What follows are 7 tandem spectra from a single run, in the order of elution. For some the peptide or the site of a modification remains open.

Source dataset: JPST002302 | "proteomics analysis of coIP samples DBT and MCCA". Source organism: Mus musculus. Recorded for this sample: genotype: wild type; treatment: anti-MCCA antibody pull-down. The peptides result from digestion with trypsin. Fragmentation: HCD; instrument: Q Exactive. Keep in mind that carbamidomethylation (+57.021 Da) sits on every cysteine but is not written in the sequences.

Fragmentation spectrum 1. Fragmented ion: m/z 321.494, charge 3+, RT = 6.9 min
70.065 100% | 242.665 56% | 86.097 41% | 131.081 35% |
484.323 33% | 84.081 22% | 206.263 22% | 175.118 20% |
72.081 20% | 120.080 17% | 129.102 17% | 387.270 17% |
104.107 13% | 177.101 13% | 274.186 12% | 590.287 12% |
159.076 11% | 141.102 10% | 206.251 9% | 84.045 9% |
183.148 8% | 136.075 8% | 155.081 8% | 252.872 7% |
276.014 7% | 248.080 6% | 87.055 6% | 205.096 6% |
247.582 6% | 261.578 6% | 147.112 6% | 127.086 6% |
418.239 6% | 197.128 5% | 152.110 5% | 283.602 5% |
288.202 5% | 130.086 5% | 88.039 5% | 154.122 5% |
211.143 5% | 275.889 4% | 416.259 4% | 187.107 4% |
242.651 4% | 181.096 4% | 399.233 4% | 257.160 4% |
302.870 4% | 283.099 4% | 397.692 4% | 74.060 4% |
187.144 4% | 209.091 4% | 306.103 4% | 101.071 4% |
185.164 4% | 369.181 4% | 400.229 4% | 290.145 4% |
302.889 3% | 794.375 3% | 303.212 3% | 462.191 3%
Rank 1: APGFGDN[+0.9840]RK
How sure: leaning, 75%
Competing matches: none close
Explained peaks:
70.065 100% (imm. P) | 242.665 56% (unassigned) | 86.097 41% (unassigned) | 131.081 35% (unassigned) |
484.323 33% (unassigned) | 84.081 22% (imm. K-NH3) | 206.263 22% (unassigned) | 175.118 20% (unassigned) |
72.081 20% (unassigned) | 120.080 17% (imm. F) | 129.102 17% (y1-H2O) | 387.270 17% (unassigned) |
104.107 13% (unassigned) | 177.101 13% (unassigned) | 274.186 12% (unassigned) | 590.287 12% (y5) |
159.076 11% (unassigned) | 141.102 10% (a2) | 206.251 9% (unassigned) | 84.045 9% (unassigned) |
183.148 8% (unassigned) | 136.075 8% (unassigned) | 155.081 8% (unassigned) | 252.872 7% (unassigned) |
276.014 7% (unassigned) | 248.080 6% (unassigned) | 87.055 6% (unassigned) | 205.096 6% (unassigned) |
247.582 6% (unassigned) | 261.578 6% (unassigned) | 147.112 6% (y1) | 127.086 6% (unassigned) |
418.239 6% (y3) | 197.128 5% (unassigned) | 152.110 5% (y2^2+) | 283.602 5% (unassigned) |
288.202 5% (unassigned) | 130.086 5% (y1-NH3) | 88.039 5% (imm. D) | 154.122 5% (unassigned) |
211.143 5% (unassigned) | 275.889 4% (unassigned) | 416.259 4% (unassigned) | 187.107 4% (unassigned) |
242.651 4% (unassigned) | 181.096 4% (unassigned) | 399.233 4% (unassigned) | 257.160 4% (unassigned) |
302.870 4% (unassigned) | 283.099 4% (unassigned) | 397.692 4% (y7^2+) | 74.060 4% (y1^2+) |
187.144 4% (unassigned) | 209.091 4% (unassigned) | 306.103 4% (unassigned) | 101.071 4% (unassigned) |
185.164 4% (unassigned) | 369.181 4% (y6^2+) | 400.229 4% (y3-H2O) | 290.145 4% (unassigned) |
302.889 3% (unassigned) | 794.375 3% (y7) | 303.212 3% (y2) | 462.191 3% (unassigned)

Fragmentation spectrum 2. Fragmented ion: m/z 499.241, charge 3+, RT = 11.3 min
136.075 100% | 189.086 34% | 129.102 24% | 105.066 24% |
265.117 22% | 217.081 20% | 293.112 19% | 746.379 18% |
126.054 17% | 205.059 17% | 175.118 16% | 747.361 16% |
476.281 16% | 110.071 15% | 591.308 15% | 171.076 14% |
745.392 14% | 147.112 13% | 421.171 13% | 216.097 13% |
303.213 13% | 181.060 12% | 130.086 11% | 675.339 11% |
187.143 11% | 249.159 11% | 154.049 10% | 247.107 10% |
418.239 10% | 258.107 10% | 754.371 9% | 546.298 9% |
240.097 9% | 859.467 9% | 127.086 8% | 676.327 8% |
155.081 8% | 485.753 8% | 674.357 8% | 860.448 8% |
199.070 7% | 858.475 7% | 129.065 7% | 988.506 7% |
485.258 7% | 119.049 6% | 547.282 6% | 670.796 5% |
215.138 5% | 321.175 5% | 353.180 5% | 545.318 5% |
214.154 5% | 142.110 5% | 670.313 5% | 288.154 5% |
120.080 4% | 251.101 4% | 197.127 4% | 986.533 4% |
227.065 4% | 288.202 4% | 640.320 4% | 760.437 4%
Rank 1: SQYEQLAEQ[+0.9840]N[+0.9840]RK
How sure: tentative, 50%
Competing matches: SQYEQ[+0.9840]LAEQN[+0.9840]RK (tentative, 40%); SQ[+0.9840]YEQLAEQN[+0.9840]RK (doubtful, 5%)
Explained peaks under the best match:
136.075 100% (imm. Y) | 189.086 34% (unassigned) | 129.102 24% (y1-H2O) | 105.066 24% (unassigned) |
265.117 22% (unassigned) | 217.081 20% (unassigned) | 293.112 19% (unassigned) | 746.379 18% (unassigned) |
126.054 17% (unassigned) | 205.059 17% (unassigned) | 175.118 16% (unassigned) | 747.361 16% (y6) |
476.281 16% (unassigned) | 110.071 15% (unassigned) | 591.308 15% (unassigned) | 171.076 14% (unassigned) |
745.392 14% (unassigned) | 147.112 13% (y1) | 421.171 13% (int. QYE) | 216.097 13% (b2) |
303.213 13% (y2) | 181.060 12% (unassigned) | 130.086 11% (y1-NH3) | 675.339 11% (unassigned) |
187.143 11% (unassigned) | 249.159 11% (unassigned) | 154.049 10% (unassigned) | 247.107 10% (unassigned) |
418.239 10% (y3) | 258.107 10% (unassigned) | 754.371 9% (unassigned) | 546.298 9% (unassigned) |
240.097 9% (unassigned) | 859.467 9% (unassigned) | 127.086 8% (unassigned) | 676.327 8% (y5) |
155.081 8% (unassigned) | 485.753 8% (y8-H2O^2+) | 674.357 8% (unassigned) | 860.448 8% (y7) |
199.070 7% (b2-NH3) | 858.475 7% (unassigned) | 129.065 7% (unassigned) | 988.506 7% (y8) |
485.258 7% (unassigned) | 119.049 6% (unassigned) | 547.282 6% (y4) | 670.796 5% (unassigned) |
215.138 5% (unassigned) | 321.175 5% (unassigned) | 353.180 5% (unassigned) | 545.318 5% (unassigned) |
214.154 5% (unassigned) | 142.110 5% (unassigned) | 670.313 5% (unassigned) | 288.154 5% (unassigned) |
120.080 4% (unassigned) | 251.101 4% (unassigned) | 197.127 4% (unassigned) | 986.533 4% (unassigned) |
227.065 4% (unassigned) | 288.202 4% (unassigned) | 640.320 4% (unassigned) | 760.437 4% (unassigned)

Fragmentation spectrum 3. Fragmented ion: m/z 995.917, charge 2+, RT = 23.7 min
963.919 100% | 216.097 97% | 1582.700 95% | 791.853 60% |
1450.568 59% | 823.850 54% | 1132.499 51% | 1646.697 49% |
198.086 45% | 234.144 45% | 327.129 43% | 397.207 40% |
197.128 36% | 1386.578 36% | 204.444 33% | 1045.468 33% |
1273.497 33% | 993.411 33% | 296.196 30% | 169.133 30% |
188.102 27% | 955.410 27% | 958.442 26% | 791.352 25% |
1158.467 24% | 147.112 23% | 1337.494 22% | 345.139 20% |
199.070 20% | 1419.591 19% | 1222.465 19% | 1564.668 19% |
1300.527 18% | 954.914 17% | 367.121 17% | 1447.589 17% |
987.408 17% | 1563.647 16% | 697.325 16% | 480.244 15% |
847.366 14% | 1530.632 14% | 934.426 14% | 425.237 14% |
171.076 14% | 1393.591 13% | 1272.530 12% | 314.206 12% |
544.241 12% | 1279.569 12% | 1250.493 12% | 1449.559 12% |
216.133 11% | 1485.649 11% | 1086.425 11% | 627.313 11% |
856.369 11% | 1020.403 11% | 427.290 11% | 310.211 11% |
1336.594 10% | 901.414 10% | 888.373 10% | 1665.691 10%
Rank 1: NTEPVLDSDGSYFM[+15.9949]YSK, carrying a sodium ion in place of a proton (+21.982 Da) at an undetermined site
How sure: fairly confident, 90%
Competing matches: none close
Explained peaks:
963.919 100% (p-CH4SO^2+) | 216.097 97% (b2) | 1582.700 95% (y14-CH4SO) | 791.853 60% (y14-CH4SO^2+) |
1450.568 59% (y12) | 823.850 54% (y14^2+) | 1132.499 51% (unassigned) | 1646.697 49% (y14) |
198.086 45% (b2-H2O) | 234.144 45% (y2) | 327.129 43% (b3-H2O) | 397.207 40% (y3) |
197.128 36% (int. PV) | 1386.578 36% (y12-CH4SO) | 204.444 33% (unassigned) | 1045.468 33% (unassigned) |
1273.497 33% (y11-CH4SO) | 993.411 33% (b9) | 296.196 30% (unassigned) | 169.133 30% (int. PV-CO) |
188.102 27% (a2) | 955.410 27% (unassigned) | 958.442 26% (unassigned) | 791.352 25% (unassigned) |
1158.467 24% (y10-CH4SO) | 147.112 23% (y1) | 1337.494 22% (y11) | 345.139 20% (b3) |
199.070 20% (b2-NH3) | 1419.591 19% (a13) | 1222.465 19% (y10) | 1564.668 19% (unassigned) |
1300.527 18% (b12) | 954.914 17% (unassigned) | 367.121 17% (unassigned) | 1447.589 17% (b13) |
987.408 17% (p-NH3^2+) | 1563.647 16% (unassigned) | 697.325 16% (unassigned) | 480.244 15% (y4-CH4SO) |
847.366 14% (unassigned) | 1530.632 14% (b14-CH4SO) | 934.426 14% (y8-CH4SO) | 425.237 14% (int. PVLD) |
171.076 14% (unassigned) | 1393.591 13% (unassigned) | 1272.530 12% (a12) | 314.206 12% (unassigned) |
544.241 12% (y4) | 1279.569 12% (unassigned) | 1250.493 12% (unassigned) | 1449.559 12% (unassigned) |
216.133 11% (y2-H2O) | 1485.649 11% (y13-CH4SO) | 1086.425 11% (unassigned) | 627.313 11% (y5-CH4SO) |
856.369 11% (y15-CH4SO^2+) | 1020.403 11% (unassigned) | 427.290 11% (unassigned) | 310.211 11% (int. PVL) |
1336.594 10% (unassigned) | 901.414 10% (unassigned) | 888.373 10% (y15^2+) | 1665.691 10% (unassigned)

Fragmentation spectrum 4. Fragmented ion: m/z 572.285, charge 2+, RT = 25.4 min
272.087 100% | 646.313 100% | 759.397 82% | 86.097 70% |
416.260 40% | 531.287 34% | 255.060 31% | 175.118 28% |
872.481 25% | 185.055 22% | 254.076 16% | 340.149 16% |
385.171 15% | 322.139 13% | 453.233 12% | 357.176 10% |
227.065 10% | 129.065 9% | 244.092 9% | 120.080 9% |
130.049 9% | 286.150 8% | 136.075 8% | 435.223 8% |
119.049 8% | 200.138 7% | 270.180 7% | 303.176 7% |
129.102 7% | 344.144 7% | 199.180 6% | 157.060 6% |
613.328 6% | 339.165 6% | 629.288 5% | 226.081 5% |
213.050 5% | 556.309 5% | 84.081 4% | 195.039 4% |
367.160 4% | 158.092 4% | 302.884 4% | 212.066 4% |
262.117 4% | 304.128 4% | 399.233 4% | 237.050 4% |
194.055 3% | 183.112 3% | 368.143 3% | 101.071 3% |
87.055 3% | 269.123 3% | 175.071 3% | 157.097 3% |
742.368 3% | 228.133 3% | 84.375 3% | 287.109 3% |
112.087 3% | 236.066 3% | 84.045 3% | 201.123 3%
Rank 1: [+42.0106]-DNLIDDLQR
How sure: tentative, 55%
Competing matches: none close
Explained peaks:
272.087 100% (b2) | 646.313 100% (y5) | 759.397 82% (y6) | 86.097 70% (imm. L/I) |
416.260 40% (y3) | 531.287 34% (y4) | 255.060 31% (b2-NH3) | 175.118 28% (y1) |
872.481 25% (y7) | 185.055 22% (unassigned) | 254.076 16% (b2-H2O) | 340.149 16% (unassigned) |
385.171 15% (b3) | 322.139 13% (unassigned) | 453.233 12% (unassigned) | 357.176 10% (a3) |
227.065 10% (unassigned) | 129.065 9% (unassigned) | 244.092 9% (a2) | 120.080 9% (unassigned) |
130.049 9% (a1) | 286.150 8% (y2-NH3) | 136.075 8% (unassigned) | 435.223 8% (unassigned) |
119.049 8% (unassigned) | 200.138 7% (int. NL-CO) | 270.180 7% (unassigned) | 303.176 7% (y2) |
129.102 7% (unassigned) | 344.144 7% (int. IDD) | 199.180 6% (unassigned) | 157.060 6% (unassigned) |
613.328 6% (unassigned) | 339.165 6% (unassigned) | 629.288 5% (y5-NH3) | 226.081 5% (unassigned) |
213.050 5% (unassigned) | 556.309 5% (unassigned) | 84.081 4% (unassigned) | 195.039 4% (unassigned) |
367.160 4% (b3-H2O) | 158.092 4% (y1-NH3) | 302.884 4% (unassigned) | 212.066 4% (unassigned) |
262.117 4% (unassigned) | 304.128 4% (unassigned) | 399.233 4% (y3-NH3) | 237.050 4% (unassigned) |
194.055 3% (unassigned) | 183.112 3% (unassigned) | 368.143 3% (b3-NH3) | 101.071 3% (imm. Q) |
87.055 3% (imm. N) | 269.123 3% (unassigned) | 175.071 3% (unassigned) | 157.097 3% (unassigned) |
742.368 3% (y6-NH3) | 228.133 3% (int. NL) | 84.375 3% (unassigned) | 287.109 3% (unassigned) |
112.087 3% (imm. R-NH3) | 236.066 3% (unassigned) | 84.045 3% (imm. Q-NH3) | 201.123 3% (unassigned)

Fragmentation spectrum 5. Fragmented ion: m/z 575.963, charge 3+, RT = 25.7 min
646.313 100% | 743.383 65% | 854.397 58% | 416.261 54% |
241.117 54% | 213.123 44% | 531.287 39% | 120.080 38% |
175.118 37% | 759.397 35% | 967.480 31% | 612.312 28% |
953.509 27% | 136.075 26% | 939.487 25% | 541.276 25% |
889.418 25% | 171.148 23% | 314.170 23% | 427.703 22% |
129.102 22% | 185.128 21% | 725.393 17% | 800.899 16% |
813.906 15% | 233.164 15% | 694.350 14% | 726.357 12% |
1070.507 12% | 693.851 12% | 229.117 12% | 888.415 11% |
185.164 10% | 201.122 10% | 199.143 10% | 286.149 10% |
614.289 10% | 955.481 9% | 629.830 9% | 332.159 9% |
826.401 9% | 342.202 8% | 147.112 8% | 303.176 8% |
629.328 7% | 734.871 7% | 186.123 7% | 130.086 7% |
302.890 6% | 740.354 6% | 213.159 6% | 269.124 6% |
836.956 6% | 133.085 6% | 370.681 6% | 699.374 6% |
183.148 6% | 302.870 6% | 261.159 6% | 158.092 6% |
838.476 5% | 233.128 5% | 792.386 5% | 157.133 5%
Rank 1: [+26.0157]-VDVERDNLIDDLQR
How sure: leaning, 80%
Competing matches: none close
Explained peaks:
646.313 100% (y5) | 743.383 65% (y12^2+) | 854.397 58% (b7) | 416.261 54% (y3) |
241.117 54% (b2) | 213.123 44% (a2) | 531.287 39% (y4) | 120.080 38% (unassigned) |
175.118 37% (y1) | 759.397 35% (y6) | 967.480 31% (b8) | 612.312 28% (unassigned) |
953.509 27% (unassigned) | 136.075 26% (unassigned) | 939.487 25% (a8) | 541.276 25% (unassigned) |
889.418 25% (unassigned) | 171.148 23% (unassigned) | 314.170 23% (unassigned) | 427.703 22% (b7^2+) |
129.102 22% (unassigned) | 185.128 21% (unassigned) | 725.393 17% (unassigned) | 800.899 16% (y13^2+) |
813.906 15% (unassigned) | 233.164 15% (unassigned) | 694.350 14% (y11^2+ 13C) | 726.357 12% (unassigned) |
1070.507 12% (unassigned) | 693.851 12% (y11^2+) | 229.117 12% (int. VE) | 888.415 11% (unassigned) |
185.164 10% (unassigned) | 201.122 10% (int. VE-CO) | 199.143 10% (unassigned) | 286.149 10% (y2-NH3) |
614.289 10% (unassigned) | 955.481 9% (unassigned) | 629.830 9% (y10^2+ 13C) | 332.159 9% (unassigned) |
826.401 9% (a7) | 342.202 8% (int. LID) | 147.112 8% (unassigned) | 303.176 8% (y2) |
629.328 7% (y10^2+) | 734.871 7% (y12-NH3^2+) | 186.123 7% (unassigned) | 130.086 7% (unassigned) |
302.890 6% (unassigned) | 740.354 6% (b6) | 213.159 6% (unassigned) | 269.124 6% (unassigned) |
836.956 6% (unassigned) | 133.085 6% (unassigned) | 370.681 6% (b6^2+) | 699.374 6% (unassigned) |
183.148 6% (unassigned) | 302.870 6% (unassigned) | 261.159 6% (unassigned) | 158.092 6% (y1-NH3) |
838.476 5% (unassigned) | 233.128 5% (unassigned) | 792.386 5% (y13-NH3^2+) | 157.133 5% (unassigned)

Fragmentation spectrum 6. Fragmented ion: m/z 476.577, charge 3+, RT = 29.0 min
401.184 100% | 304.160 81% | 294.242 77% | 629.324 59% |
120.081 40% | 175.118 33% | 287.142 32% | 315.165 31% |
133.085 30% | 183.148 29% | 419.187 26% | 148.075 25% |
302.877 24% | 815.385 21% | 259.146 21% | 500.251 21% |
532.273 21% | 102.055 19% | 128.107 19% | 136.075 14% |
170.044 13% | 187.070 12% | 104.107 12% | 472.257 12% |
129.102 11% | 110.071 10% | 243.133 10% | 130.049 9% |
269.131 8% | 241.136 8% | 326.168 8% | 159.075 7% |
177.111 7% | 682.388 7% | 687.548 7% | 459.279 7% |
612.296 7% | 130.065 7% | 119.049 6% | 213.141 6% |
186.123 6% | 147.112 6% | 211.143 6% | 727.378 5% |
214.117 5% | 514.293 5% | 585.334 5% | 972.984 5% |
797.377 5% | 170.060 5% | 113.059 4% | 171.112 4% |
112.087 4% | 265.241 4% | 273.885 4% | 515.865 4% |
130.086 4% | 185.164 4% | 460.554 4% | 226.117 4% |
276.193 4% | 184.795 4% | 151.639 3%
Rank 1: [+26.0157]-IM[+15.9949]NVIGEPIDER
How sure: fairly confident, 90%
Competing matches: none close
Explained peaks:
401.184 100% (b3) | 304.160 81% (y2) | 294.242 77% (unassigned) | 629.324 59% (y5) |
120.081 40% (unassigned) | 175.118 33% (y1) | 287.142 32% (b2) | 315.165 31% (y5^2+) |
133.085 30% (unassigned) | 183.148 29% (int. PI-CO) | 419.187 26% (y3) | 148.075 25% (unassigned) |
302.877 24% (unassigned) | 815.385 21% (y7) | 259.146 21% (a2) | 500.251 21% (b4) |
532.273 21% (y4) | 102.055 19% (imm. E) | 128.107 19% (unassigned) | 136.075 14% (unassigned) |
170.044 13% (unassigned) | 187.070 12% (int. GE) | 104.107 12% (unassigned) | 472.257 12% (a4) |
129.102 11% (unassigned) | 110.071 10% (unassigned) | 243.133 10% (unassigned) | 130.049 9% (unassigned) |
269.131 8% (b2-H2O) | 241.136 8% (unassigned) | 326.168 8% (int. PID) | 159.075 7% (int. GE-CO) |
177.111 7% (unassigned) | 682.388 7% (unassigned) | 687.548 7% (unassigned) | 459.279 7% (unassigned) |
612.296 7% (y5-NH3) | 130.065 7% (unassigned) | 119.049 6% (unassigned) | 213.141 6% (unassigned) |
186.123 6% (int. NV-CO) | 147.112 6% (unassigned) | 211.143 6% (int. PI) | 727.378 5% (unassigned) |
214.117 5% (int. NV) | 514.293 5% (unassigned) | 585.334 5% (unassigned) | 972.984 5% (unassigned) |
797.377 5% (y7-H2O) | 170.060 5% (unassigned) | 113.059 4% (unassigned) | 171.112 4% (int. IG) |
112.087 4% (imm. R-NH3) | 265.241 4% (unassigned) | 273.885 4% (unassigned) | 515.865 4% (unassigned) |
130.086 4% (unassigned) | 185.164 4% (unassigned) | 460.554 4% (unassigned) | 226.117 4% (unassigned) |
276.193 4% (unassigned) | 184.795 4% (unassigned) | 151.639 3% (unassigned)

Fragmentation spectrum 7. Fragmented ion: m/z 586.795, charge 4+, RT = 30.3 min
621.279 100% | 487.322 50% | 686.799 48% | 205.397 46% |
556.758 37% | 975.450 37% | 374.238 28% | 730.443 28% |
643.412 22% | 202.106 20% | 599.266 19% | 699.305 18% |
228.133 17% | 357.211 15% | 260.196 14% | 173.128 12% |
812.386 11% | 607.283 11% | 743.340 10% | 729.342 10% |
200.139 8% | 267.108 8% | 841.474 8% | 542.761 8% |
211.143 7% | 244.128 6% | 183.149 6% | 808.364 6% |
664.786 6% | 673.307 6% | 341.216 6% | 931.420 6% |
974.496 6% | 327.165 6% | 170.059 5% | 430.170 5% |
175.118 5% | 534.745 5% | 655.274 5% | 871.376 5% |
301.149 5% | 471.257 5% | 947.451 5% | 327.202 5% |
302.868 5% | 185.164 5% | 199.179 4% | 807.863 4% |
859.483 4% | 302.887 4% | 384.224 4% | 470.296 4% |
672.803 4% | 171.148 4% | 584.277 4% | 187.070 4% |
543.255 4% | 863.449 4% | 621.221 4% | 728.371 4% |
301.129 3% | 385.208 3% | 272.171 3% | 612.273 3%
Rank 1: [+26.0157]-TREGNDLYHEMIESGVINLK
How sure: leaning, 80%
Competing matches: none close
Explained peaks:
621.279 100% (b10^2+) | 487.322 50% (y4) | 686.799 48% (b11^2+) | 205.397 46% (unassigned) |
556.758 37% (b9^2+) | 975.450 37% (b8) | 374.238 28% (y3) | 730.443 28% (y7) |
643.412 22% (y6) | 202.106 20% (unassigned) | 599.266 19% (unassigned) | 699.305 18% (b6) |
228.133 17% (int. IN) | 357.211 15% (y3-NH3) | 260.196 14% (y2) | 173.128 12% (unassigned) |
812.386 11% (b7) | 607.283 11% (unassigned) | 743.340 10% (b12^2+) | 729.342 10% (unassigned) |
200.139 8% (int. IN-CO) | 267.108 8% (int. HE) | 841.474 8% (y8-H2O) | 542.761 8% (unassigned) |
211.143 7% (unassigned) | 244.128 6% (int. SGV) | 183.149 6% (unassigned) | 808.364 6% (b13^2+ 13C) |
664.786 6% (unassigned) | 673.307 6% (unassigned) | 341.216 6% (int. INL) | 931.420 6% (unassigned) |
974.496 6% (unassigned) | 327.165 6% (unassigned) | 170.059 5% (unassigned) | 430.170 5% (int. YHE) |
175.118 5% (unassigned) | 534.745 5% (unassigned) | 655.274 5% (unassigned) | 871.376 5% (b15-NH3^2+) |
301.149 5% (unassigned) | 471.257 5% (unassigned) | 947.451 5% (a8) | 327.202 5% (int. VIN) |
302.868 5% (unassigned) | 185.164 5% (unassigned) | 199.179 4% (unassigned) | 807.863 4% (b13^2+) |
859.483 4% (y8) | 302.887 4% (unassigned) | 384.224 4% (int. GVIN) | 470.296 4% (y4-NH3) |
672.803 4% (unassigned) | 171.148 4% (unassigned) | 584.277 4% (b5) | 187.070 4% (int. EG) |
543.255 4% (int. LYHE) | 863.449 4% (unassigned) | 621.221 4% (unassigned) | 728.371 4% (unassigned) |
301.129 3% (int. YH) | 385.208 3% (unassigned) | 272.171 3% (unassigned) | 612.273 3% (b10-H2O^2+)